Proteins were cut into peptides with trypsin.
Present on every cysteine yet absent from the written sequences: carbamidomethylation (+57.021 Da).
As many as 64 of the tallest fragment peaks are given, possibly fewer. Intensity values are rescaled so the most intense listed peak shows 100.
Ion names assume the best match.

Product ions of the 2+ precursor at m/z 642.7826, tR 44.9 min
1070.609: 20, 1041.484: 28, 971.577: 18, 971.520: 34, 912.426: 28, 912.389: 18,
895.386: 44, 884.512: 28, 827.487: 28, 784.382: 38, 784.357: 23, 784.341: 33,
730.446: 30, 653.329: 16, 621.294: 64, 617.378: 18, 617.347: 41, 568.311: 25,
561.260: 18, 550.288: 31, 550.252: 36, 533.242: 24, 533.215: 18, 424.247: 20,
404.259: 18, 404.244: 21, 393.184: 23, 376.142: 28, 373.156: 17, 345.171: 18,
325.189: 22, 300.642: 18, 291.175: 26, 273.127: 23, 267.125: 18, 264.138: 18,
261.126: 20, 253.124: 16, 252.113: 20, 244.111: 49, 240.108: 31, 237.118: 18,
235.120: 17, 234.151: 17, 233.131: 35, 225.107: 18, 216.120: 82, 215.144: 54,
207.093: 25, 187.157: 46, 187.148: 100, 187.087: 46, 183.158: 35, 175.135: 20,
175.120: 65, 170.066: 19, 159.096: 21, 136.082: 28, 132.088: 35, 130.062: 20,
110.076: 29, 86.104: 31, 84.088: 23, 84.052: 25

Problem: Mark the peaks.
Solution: 175.120 is y1, 216.120 is a2, 244.111 is b2, 273.127 is y2-NH3, 345.171 is a3, 373.156 is b3, 533.242 is y4-NH3, 550.252 is y4, 621.294 is y5, 784.357 is y6, 895.386 is y7-NH3, 912.426 is y7, 1041.484 is y8

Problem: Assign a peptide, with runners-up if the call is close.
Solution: GWEQYAPYDR
Estimated confidence: 99%

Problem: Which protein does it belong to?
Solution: Protein-L-isoaspartate O-methyltransferase (pcm, P56133, Helicobacter pylori), residues 135 to 144.

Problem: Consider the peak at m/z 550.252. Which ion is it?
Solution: The ion at m/z 550.252 is y4, corresponding to the last 4 residues (PYDR), charge 1+.

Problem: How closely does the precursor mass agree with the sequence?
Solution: The computed m/z is 642.7858; the error is therefore -5.0 ppm.

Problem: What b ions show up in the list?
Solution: b2 and b3.